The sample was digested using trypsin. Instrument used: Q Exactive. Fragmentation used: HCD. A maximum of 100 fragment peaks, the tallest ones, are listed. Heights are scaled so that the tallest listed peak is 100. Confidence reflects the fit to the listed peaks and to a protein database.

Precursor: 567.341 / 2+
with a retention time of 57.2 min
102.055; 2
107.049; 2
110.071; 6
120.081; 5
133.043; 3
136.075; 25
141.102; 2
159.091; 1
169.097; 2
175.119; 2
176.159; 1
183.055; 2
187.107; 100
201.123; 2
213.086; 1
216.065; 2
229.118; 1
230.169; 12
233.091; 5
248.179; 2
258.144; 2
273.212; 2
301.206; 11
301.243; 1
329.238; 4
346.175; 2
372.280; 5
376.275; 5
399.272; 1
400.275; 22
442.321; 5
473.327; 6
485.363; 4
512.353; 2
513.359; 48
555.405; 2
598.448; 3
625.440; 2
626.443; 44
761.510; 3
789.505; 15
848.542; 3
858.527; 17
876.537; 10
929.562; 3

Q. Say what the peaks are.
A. 136.08 -> immonium Y, 169.10 -> y2-H2O, 187.11 -> y2, 230.17 -> cleaved tag, 258.14 -> y3, 273.21 -> a1, 301.21 -> b1, 372.28 -> a2, 400.28 -> b2, 485.36 -> a3, 513.36 -> b3, 598.45 -> a4, 626.44 -> b4, 761.51 -> a5, 789.51 -> b5, 848.54 -> a6, 858.53 -> b6-H2O, 876.54 -> b6, 929.56 -> b7-H2O

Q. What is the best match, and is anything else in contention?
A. [TMT6plex]-AVLLYSAPA
Conf.: very strong
Also possible: none